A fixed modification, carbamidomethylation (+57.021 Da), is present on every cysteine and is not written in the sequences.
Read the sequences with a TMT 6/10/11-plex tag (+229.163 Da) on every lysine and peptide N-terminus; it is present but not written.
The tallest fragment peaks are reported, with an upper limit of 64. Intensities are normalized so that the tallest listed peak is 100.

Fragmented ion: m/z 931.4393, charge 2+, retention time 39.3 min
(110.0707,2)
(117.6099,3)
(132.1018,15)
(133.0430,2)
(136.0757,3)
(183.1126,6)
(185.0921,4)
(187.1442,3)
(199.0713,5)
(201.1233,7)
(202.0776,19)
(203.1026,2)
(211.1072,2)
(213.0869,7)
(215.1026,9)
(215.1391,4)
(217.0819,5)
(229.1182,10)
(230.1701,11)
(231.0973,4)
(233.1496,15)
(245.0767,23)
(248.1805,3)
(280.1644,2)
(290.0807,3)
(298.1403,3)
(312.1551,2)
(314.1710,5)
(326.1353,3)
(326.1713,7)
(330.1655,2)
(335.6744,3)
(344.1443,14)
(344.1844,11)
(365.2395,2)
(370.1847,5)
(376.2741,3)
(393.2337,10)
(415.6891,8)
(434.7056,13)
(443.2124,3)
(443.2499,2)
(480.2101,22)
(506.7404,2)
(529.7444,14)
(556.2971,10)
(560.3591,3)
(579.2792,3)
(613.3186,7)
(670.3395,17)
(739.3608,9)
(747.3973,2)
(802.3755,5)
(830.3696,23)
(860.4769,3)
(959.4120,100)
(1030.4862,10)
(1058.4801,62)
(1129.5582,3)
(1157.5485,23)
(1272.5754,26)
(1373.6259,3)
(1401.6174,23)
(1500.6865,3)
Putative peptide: YYGGCEVVDEVETL
Reliability: 99%
Modified residues: only the fixed ones; Formula: C79[13C]4H125N16[15N]O29S; Monoisotopic mass: 1860.8654 Da; Intensity explained: 77%; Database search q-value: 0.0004; Precursor neutral mass: 1860.864 Da; Cleavage: one end was not made by the enzyme; Residues whose order the peaks leave open: none
Fragment matches: 132.1018 y1, 133.0430 Imm-C(cam), 136.0757 Imm-Y, 201.1233 int(EV-CO), 203.1026 int(ET-CO), 211.1072 int(EV-H2O), 213.0869 int(ET-H2O), 215.1026 int(VD), 215.1391 y2-H2O, 217.0819 int(DE-CO), 229.1182 int(EV), 230.1701 cleaved tag, 231.0973 int(ET), 233.1496 y2, 245.0767 int(DE), 290.0807 int(CE), 312.1551 int(VET-H2O), 314.1710 int(VVD), 326.1353 int(VDE-H2O), 330.1655 int(VET), 344.1443 int(VDE), 344.1844 y3-H2O, 365.2395 a1, 393.2337 b1, 443.2124 int(EVVD), 443.2499 y4-H2O, 556.2971 b2, 613.3186 b3, 670.3395 b4, 802.3755 a5, 830.3696 b5, 959.4120 b6, 1030.4862 a7, 1058.4801 b7, 1129.5582 a8, 1157.5485 b8, 1272.5754 b9, 1373.6259 a10, 1401.6174 b10, 1500.6865 b11

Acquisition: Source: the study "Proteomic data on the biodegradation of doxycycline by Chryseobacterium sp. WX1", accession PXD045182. Organism of origin: Chryseobacterium sp. P567. The sample: strain: WX1; material: cells; time: 24 h; medium: doxycycline degradation medium. Digested with trypsin. Note that the data were acquired on Orbitrap Exploris 480 with HCD fragmentation.